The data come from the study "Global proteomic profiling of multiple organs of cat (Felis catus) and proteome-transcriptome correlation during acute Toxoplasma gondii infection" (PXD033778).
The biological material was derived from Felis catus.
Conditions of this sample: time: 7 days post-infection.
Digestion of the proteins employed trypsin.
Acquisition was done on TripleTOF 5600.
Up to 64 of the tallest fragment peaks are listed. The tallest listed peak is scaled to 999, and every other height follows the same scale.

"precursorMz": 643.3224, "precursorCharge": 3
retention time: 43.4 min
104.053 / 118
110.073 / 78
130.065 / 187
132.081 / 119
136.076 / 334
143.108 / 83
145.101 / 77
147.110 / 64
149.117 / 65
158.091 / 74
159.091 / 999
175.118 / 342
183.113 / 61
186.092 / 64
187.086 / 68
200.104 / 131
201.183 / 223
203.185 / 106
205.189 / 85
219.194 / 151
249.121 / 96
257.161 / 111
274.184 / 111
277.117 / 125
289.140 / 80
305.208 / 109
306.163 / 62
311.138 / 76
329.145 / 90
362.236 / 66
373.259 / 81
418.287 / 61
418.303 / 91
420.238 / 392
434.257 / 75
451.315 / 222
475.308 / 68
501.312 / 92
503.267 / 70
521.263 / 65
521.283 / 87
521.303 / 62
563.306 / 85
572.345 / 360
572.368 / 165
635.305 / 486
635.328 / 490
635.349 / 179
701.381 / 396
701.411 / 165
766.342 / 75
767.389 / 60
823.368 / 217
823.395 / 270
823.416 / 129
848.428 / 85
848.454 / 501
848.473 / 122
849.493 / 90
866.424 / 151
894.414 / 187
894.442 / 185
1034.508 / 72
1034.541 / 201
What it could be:
1. [iTRAQ8plex]-DTNMGAWFEAQVVR (0.99)
Chemical formula: C78[13C]7H130N23[15N]O25S
Calculated monoisotopic mass: 1926.9565 Da
Matched intensity: 53%
Protein match: E3 ubiquitin-protein ligase UHRF (UHRF1, A0ABI8ARN1)
Residues whose order the peaks leave open: M4-G5
Annotated peaks: {"y(1)": 175.118, "y(2)": 274.184, "y(3)": 373.259, "y(4)": 501.312, "y(5)": 572.345, "y(6)": 701.381, "y(7)": 848.454, "y(8)": 1034.541, "b(1)": 420.238, "b(2)": 521.283, "b(3)": 635.328, "b(5)": 823.395, "b(6)": 894.442, "y(1)-17": 158.091, "y(2)-17": 257.161, "b(2)-18": 503.267, "a(6)": 866.424, "int. AQ": 200.104, "int. FE-28": 249.121, "int. FE": 277.117, "int. EAQ": 329.145, "imm. M": 104.053, "imm. W": 159.091}